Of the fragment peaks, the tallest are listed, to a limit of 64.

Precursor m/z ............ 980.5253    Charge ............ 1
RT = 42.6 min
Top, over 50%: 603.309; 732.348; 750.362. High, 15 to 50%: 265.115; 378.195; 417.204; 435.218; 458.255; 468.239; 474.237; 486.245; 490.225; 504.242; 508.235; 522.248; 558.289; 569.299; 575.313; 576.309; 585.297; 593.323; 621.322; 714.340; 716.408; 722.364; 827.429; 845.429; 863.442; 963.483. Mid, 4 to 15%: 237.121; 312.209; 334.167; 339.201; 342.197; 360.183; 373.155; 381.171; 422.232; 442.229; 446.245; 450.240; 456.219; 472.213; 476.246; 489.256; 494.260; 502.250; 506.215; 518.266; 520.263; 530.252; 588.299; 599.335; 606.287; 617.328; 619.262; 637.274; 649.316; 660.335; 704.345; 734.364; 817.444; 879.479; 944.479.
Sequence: TYIGSVELV
Chance of being right: 0.99
Runners-up: none in contention
Modifications: none
Formula: C45H73N9O15
Calculated mass: 979.5226 Da
Cleavages seen: 8 of 8
Protein's organism: Homo sapiens
Neutral mass: 979.518 Da
Stretches of unproven order: none
Peak identities:
  237.121 a(2)
  265.115 b(2)
  334.167 int. YIG
  342.197 y(3)-H2O
  378.195 b(3)
  417.204 b(4)-H2O
  435.218 b(4)
  494.260 a(5)
  504.242 b(5)-H2O
  522.248 b(5)
  593.323 a(6)
  603.309 b(6)-H2O
  621.322 b(6)
  716.408 y(7)
  722.364 a(7)
  732.348 b(7)-H2O
  750.362 b(7)
  845.429 b(8)-H2O
  863.442 b(8)
  879.479 y(8)
  963.483 p-NH3

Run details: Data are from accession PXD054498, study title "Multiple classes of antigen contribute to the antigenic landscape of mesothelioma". Taxonomy: Homo sapiens. Recorded for this sample: material: pleural effusion cells; clinical group: epithelioid malignant pleural mesothelioma; extract: HLA class I peptides (W6/32 immunoprecipitation). The peptides were not produced by a protease digestion step. Measured on Bruker Daltonics timsTOF series.